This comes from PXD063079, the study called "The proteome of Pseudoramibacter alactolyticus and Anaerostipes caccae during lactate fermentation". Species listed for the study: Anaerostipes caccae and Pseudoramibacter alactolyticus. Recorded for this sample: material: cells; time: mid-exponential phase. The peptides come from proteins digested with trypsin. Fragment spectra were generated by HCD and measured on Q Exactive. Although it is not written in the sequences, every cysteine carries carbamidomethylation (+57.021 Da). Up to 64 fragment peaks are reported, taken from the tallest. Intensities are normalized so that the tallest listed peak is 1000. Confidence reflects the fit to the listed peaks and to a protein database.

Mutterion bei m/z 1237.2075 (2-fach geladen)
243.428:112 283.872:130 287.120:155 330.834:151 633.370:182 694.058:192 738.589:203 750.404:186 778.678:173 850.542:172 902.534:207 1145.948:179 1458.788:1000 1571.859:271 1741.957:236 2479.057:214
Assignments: 633.370 [b6], 750.404 [y6], 902.534 [b9], 1458.788 [y14], 1571.859 [y15], 1741.957 [y17]
Possible identities:
1. FTVLTAVGLLPIAAAGIDIDEFVK (possible)
Measured neutral mass: 2472.400 Da